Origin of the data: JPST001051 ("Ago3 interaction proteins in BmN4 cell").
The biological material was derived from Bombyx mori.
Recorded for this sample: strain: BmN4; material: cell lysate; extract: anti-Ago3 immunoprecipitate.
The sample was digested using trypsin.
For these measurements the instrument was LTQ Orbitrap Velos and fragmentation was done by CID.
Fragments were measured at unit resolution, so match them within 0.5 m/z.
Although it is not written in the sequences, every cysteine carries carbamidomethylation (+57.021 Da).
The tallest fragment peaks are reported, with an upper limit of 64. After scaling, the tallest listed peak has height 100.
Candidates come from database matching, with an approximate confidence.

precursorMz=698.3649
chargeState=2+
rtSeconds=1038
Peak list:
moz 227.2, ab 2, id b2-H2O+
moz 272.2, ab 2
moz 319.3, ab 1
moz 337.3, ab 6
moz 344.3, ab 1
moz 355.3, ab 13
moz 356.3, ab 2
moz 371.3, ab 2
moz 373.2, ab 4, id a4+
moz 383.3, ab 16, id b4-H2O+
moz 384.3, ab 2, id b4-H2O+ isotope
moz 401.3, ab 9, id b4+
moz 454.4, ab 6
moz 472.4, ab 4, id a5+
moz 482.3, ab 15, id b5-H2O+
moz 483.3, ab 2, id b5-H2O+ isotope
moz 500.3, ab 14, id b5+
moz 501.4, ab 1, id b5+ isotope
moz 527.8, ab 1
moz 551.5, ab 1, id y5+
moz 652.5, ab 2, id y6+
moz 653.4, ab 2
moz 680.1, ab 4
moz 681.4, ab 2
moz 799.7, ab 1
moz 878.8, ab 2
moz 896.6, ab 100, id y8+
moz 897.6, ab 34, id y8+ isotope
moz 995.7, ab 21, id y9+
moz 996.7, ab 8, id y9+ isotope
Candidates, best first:
1. EDGVVPFTFVGTK	strong
Formula: C65H98N14O20
Monoisotopic mass: 1394.7082 Da
Error: +5.1 ppm
Matched intensity: 83%
Order not shown by the fragments: E1-V4, P6-F7, F9-K13